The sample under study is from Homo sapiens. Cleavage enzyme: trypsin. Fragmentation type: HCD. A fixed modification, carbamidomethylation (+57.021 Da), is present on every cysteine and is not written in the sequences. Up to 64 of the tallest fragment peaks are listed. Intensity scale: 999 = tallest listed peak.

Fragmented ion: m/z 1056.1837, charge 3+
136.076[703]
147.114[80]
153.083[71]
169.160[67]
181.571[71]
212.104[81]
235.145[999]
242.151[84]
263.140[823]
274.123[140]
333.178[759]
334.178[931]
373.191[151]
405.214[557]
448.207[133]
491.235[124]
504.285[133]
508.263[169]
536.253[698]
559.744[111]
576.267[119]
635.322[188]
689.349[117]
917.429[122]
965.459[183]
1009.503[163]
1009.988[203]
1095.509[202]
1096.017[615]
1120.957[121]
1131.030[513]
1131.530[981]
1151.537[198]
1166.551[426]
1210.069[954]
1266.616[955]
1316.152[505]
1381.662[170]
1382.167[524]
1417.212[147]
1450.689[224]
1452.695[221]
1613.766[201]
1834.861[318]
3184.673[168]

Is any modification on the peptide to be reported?
Nope.

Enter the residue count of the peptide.
It has 29 residues.

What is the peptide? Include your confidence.
YVAAMVLSAAGDALGYYNGKWEFLQDGEK [high]

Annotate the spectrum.
| m/z | ion |
|---|---|
| 136.08 | imm(Y) |
| 147.11 | y1 |
| 235.15 | a2 |
| 242.15 | internal-LQ |
| 263.14 | b2 |
| 274.12 | internal-AAM |
| 333.18 | y3 |
| 334.18 | b3 |
| 373.19 | internal-VAAM |
| 405.21 | b4 |
| 448.21 | y4 |
| 508.26 | a5 |
| 536.25 | b5 |
| 576.27 | y5 |
| 635.32 | b6 |
| 689.35 | y6 |
| 917.43 | y15^2 |
| 965.46 | y8 |
| 1009.50 | y17^2 |
| 1095.51 | y19^2 |
| 1131.03 | y20^2 |
| 1131.53 | y20^2 isotope |
| 1151.54 | y9 |
| 1166.55 | y21^2 |
| 1210.07 | y22^2 |
| 1266.62 | y23^2 |
| 1316.15 | y24^2 |
| 1381.66 | y25^2 |
| 1382.17 | y25^2 isotope |
| 1450.69 | y12 |
| 1452.70 | y27^2 |
| 1613.77 | y13 |

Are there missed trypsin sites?
1 (after K20).